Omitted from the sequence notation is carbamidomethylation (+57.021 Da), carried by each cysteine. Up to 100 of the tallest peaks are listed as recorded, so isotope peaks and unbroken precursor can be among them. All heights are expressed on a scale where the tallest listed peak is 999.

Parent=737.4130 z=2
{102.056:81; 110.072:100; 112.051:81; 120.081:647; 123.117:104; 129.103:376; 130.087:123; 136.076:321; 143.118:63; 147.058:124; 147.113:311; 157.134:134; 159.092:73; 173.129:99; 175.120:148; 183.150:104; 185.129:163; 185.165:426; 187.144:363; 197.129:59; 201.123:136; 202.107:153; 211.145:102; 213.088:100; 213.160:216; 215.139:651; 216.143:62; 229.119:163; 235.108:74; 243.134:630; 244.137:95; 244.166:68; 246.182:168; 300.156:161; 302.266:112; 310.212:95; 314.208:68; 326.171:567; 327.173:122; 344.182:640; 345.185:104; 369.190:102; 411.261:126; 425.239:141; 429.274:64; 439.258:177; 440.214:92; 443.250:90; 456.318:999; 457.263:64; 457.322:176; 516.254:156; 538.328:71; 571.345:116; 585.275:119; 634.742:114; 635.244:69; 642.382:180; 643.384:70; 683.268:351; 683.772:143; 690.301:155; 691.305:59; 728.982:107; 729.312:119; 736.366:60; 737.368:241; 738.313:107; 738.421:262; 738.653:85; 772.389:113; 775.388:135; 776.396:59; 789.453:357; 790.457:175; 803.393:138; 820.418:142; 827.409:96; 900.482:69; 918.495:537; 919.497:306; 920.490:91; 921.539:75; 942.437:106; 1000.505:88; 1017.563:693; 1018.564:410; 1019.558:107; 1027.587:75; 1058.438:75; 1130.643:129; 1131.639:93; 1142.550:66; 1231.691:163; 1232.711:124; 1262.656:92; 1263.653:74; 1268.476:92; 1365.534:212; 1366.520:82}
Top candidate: LETIVEFADPIVK
Reliability: 99%
Modified residues: none
Share of listed intensity explained: 63%
Precursor neutral mass: 1472.811 Da
Order taken from the database: L1-E2, P10-I11
Peak annotations: 147.113 y1 | 246.182 y2 | 456.318 y4 | 571.345 y5 | 642.382 y6 | 789.453 y7 | 918.495 y8 | 1017.563 y9 | 1130.643 y10 | 1231.691 y11 | 243.134 b2 | 344.182 b3 | 457.263 b4 | 129.103 y1-H2O | 130.087 y1-NH3 | 900.482 y8-H2O | 326.171 b3-H2O | 439.258 b4-H2O | 538.328 b5-H2O | 1000.505 b9-H2O | 215.139 a2 | 429.274 a4 | 183.150 PI-CO internal | 185.165 IV-CO internal | 201.123 VE-CO internal | 211.145 PI internal | 213.088 DP internal | 213.160 IV internal | 229.119 VE internal | 310.212 PIV internal | 314.208 TIV internal | 425.239 DPIV internal | 443.250 ETIV internal | 102.056 E immonium | 120.081 F immonium | 216.143 a2 iso1 | 244.137 b2 iso1 | 327.173 b3-H2O iso1 | 345.185 b3 iso1 | 457.322 y4 iso1 | 643.384 y6 iso1 | 790.457 y7 iso1 | 919.497 y8 iso1 | 1018.564 y9 iso1 | 1019.558 y9 iso2 | 1131.639 y10 iso1

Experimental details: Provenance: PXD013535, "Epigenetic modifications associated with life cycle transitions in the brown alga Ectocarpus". The sample analysed here came from Ectocarpus siliculosus. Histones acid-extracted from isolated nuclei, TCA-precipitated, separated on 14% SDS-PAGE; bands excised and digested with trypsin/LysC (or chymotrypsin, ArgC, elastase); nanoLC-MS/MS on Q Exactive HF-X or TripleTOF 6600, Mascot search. Experimental condition: strain: Ec32; material: histones from isolated nuclei; extract: acid-extracted histones, SDS-PAGE gel band, protease digest. Proteins were digested with trypsin. Acquired on Q Exactive HF-X with HCD.